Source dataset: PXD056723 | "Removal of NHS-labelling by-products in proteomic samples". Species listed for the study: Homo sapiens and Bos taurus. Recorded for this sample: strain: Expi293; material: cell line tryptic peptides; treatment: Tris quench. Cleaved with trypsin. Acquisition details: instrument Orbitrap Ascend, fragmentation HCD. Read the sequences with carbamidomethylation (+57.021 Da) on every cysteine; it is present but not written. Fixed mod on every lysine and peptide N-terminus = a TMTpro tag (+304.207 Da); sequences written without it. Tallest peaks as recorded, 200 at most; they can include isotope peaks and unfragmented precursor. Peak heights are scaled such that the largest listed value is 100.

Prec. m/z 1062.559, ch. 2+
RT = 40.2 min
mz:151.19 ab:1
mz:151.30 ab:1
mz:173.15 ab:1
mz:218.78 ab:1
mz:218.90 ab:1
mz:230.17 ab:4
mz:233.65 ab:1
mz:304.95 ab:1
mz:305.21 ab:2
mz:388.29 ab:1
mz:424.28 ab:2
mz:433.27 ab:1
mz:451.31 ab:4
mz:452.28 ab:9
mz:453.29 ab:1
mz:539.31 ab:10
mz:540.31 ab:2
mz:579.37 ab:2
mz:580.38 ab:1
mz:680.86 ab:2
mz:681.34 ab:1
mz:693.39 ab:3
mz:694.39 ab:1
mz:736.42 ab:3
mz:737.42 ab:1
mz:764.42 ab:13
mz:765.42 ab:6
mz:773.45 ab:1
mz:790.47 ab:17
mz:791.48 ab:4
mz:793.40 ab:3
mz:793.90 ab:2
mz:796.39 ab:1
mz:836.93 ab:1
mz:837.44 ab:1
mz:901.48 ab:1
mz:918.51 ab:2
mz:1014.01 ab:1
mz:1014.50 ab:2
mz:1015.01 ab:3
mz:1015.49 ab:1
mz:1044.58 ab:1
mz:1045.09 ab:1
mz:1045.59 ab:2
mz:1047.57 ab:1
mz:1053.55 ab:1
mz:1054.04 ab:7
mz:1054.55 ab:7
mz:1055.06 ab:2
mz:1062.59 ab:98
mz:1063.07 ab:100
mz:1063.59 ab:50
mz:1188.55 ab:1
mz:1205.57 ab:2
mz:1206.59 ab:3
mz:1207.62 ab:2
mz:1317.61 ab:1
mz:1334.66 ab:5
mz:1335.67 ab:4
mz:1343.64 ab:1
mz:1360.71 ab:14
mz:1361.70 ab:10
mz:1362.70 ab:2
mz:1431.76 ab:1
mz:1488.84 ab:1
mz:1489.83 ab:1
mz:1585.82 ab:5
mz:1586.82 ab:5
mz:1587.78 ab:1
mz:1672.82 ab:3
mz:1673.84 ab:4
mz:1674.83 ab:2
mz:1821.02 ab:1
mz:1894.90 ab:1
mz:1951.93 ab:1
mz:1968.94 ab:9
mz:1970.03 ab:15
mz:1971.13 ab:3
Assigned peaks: {"451.31": "y1", "579.37": "y2", "790.47": "y4", "1360.71": "y11", "680.86": "y11²⁺", "1431.76": "y12", "1585.82": "y14", "793.40": "y14²⁺", "1672.82": "y15", "836.93": "y15²⁺", "452.28": "b1", "539.31": "b2", "693.39": "b4", "764.42": "b5", "918.51": "b7", "1206.59": "b11", "1334.66": "b12", "1673.84": "b15", "773.45": "y4-NH3", "1044.58": "y7-H2O", "1317.61": "b12-NH3", "424.28": "a1", "1053.55": "parent-H2O²⁺", "1054.04": "parent-NH3²⁺", "305.21": "cleaved tag", "453.29": "b1 M+1", "540.31": "b2 M+1", "694.39": "b4 M+1", "765.42": "b5 M+1", "793.90": "y14²⁺ M+1", "1054.55": "parent-NH3²⁺ M+1", "1055.06": "parent-NH3²⁺ M+2", "1335.67": "b12 M+1", "1361.70": "y11 M+1", "1362.70": "y11 M+2", "1586.82": "y14 M+1"}
Proposed peptide: FSPGAPGGSGSQPNQK
Reliability: very high
Chemical formula: C80[13C]14H148N22[15N]4O29 | Theoretical neutral mass: 2123.1257 Da | Matched intensity: 33% | Cleavages seen: 9 of 15 | Residues whose order the peaks leave open: P3-G4, P6-G7, G8-S11, P13-N14